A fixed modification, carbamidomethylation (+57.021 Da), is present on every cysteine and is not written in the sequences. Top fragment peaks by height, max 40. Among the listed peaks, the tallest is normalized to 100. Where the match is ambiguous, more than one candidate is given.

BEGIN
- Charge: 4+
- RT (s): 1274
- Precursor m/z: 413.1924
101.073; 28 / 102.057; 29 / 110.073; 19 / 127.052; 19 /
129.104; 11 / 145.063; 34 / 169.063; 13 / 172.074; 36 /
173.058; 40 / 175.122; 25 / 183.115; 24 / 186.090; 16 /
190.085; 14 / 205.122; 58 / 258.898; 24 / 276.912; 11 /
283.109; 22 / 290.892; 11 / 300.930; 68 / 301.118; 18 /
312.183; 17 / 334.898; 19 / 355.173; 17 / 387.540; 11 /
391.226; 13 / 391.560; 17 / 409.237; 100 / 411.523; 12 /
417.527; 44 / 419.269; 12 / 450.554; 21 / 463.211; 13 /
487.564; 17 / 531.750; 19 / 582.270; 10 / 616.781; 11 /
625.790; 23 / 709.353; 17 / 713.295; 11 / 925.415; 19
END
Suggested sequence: DGQVSTHSEGNEPHR (confident)
Modifications: none; Elemental formula: C65H100N24O27; Monoisotopic mass: 1648.7190 Da; Precursor mass error: +13.0 ppm; Backbone bonds with an ion: 10 of 14; Source protein: RNA-binding protein KhpB (khpB, A0A7Z8CZI5); Organism: Carnobacterium divergens
Matched peaks: 101.07 is immonium Q; 102.06 is immonium E; 110.07 is immonium H; 145.06 is a2+; 172.07 is GN internal; 173.06 is b2+; 175.12 is y1+; 186.09 is GQ internal; 205.12 is y3++; 283.11 is b3-H2O+; 301.12 is b3+; 312.18 is y2+; 355.17 is y6++; 391.23 is y3-H2O+; 409.24 is y3+; 417.53 is y11+++; 450.55 is y12+++; 463.21 is y8++; 531.75 is y9++; 582.27 is y10++; 616.78 is y11-H2O++; 625.79 is y11++; 709.35 is y6+; 925.42 is y8+

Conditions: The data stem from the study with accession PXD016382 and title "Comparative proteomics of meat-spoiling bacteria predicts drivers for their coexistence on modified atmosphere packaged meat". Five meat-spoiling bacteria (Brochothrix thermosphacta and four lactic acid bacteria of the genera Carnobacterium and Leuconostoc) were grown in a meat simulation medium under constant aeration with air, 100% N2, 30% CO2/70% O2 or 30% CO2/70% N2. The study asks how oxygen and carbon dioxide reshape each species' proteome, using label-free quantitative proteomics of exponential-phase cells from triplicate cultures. Sample conditions: material: bacterial cells; medium: meat simulation medium; time: exponential growth phase. Proteolysis was carried out with trypsin. The measurements used Q Exactive HF-X as the mass spectrometer and HCD for fragmentation.